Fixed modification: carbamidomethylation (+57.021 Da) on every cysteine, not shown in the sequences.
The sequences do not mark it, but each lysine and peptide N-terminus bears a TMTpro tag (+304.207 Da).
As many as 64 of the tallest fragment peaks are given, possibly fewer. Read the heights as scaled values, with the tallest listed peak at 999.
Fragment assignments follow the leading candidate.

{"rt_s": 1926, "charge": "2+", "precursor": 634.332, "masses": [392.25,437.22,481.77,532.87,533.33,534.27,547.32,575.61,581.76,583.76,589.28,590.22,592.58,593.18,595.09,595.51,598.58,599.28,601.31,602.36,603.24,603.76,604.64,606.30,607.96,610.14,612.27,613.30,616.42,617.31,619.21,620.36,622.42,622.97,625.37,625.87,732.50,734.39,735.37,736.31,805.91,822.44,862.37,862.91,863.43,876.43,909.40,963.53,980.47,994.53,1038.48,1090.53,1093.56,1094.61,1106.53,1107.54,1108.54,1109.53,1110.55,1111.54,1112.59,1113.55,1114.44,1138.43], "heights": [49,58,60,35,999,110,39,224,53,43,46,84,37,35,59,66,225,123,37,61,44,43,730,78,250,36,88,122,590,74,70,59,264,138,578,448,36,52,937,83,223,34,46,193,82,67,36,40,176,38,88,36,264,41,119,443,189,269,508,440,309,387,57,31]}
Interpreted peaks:
533.33 → y5
876.43 → y8
392.25 → b1
735.37 → b4
822.44 → b5
909.40 → b6
980.47 → b7
1093.56 → b8
602.36 → b3-H2O
963.53 → b7-NH3
625.37 → precursor-H2O++
534.27 → y5 isotope
736.31 → b4 isotope
1094.61 → b8 isotope
What it could be:
1. SNNDSSALR (0.99)
PTMs: only the fixed ones
Elemental formula: C44[13C]7H87N15[15N]2O20
Calculated mass: 1266.6489 Da
Intensity explained: 31%
Cleavages seen: 6 of 8
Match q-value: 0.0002
Protein: Division initiation protein (KY5_1114c, A0A291Q3E7)
Organism: Streptomyces formicae
Stretches of unproven order: N2-D4

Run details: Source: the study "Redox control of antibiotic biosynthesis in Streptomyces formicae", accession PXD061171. This sample is of Streptomyces formicae origin. Conditions of this sample: material: whole-cell biomass; medium: SFM agar; time: 5 days growth. The enzyme used for digestion was trypsin. Fragment spectra were generated by CID and measured on Orbitrap Eclipse. Expect fragment mass errors of up to 0.5 m/z.